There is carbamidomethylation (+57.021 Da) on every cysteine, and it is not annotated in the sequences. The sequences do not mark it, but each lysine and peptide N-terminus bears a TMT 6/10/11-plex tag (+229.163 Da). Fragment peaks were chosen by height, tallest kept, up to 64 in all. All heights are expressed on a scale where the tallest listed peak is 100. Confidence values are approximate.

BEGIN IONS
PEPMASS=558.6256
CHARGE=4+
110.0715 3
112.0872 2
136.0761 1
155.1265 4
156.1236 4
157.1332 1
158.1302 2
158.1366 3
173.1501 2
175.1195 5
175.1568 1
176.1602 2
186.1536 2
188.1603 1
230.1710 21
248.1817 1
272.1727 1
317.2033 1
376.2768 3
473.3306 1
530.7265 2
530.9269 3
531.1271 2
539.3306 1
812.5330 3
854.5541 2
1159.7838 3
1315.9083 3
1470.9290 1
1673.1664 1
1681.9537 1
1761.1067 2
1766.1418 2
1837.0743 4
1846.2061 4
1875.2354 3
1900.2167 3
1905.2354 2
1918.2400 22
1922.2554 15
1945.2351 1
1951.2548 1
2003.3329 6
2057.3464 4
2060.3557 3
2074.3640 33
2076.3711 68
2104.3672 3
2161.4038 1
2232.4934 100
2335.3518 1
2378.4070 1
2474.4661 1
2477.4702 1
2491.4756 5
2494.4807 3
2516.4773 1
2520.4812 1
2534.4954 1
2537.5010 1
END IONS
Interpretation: SLEKPKQKK
Confidence: 90%
Lower-ranked matches: none in contention
Mods: only the fixed ones; Theoretical neutral mass: 2230.4751 Da; Bond coverage: 4 of 8; Measured neutral mass: 2230.473 Da; Residues whose order the peaks leave open: L2-E3, P5-K8
Matched peaks: tag ion (230.1710); b1 (317.2033); y1 (376.2768); y5 (1315.9083); y6 (1673.1664)

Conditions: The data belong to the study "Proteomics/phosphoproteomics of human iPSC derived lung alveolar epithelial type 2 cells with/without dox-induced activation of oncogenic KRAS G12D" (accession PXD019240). Species sampled: Homo sapiens. Conditions of this sample: strain: iPSC line with NKX2-1 GFP and SFTPC tdTomato reporters; material: iPSC-derived alveolar epithelial type 2 cells; genotype: doxycycline-inducible KRAS G12D in AAVS1; extract: whole proteome; tmt mix: doxycycline vs vehicle. The digest was prepared with trypsin. Spectra from Q Exactive HF-X. Where isotope peaks gave a fragment's charge, it was converted to its singly charged m/z.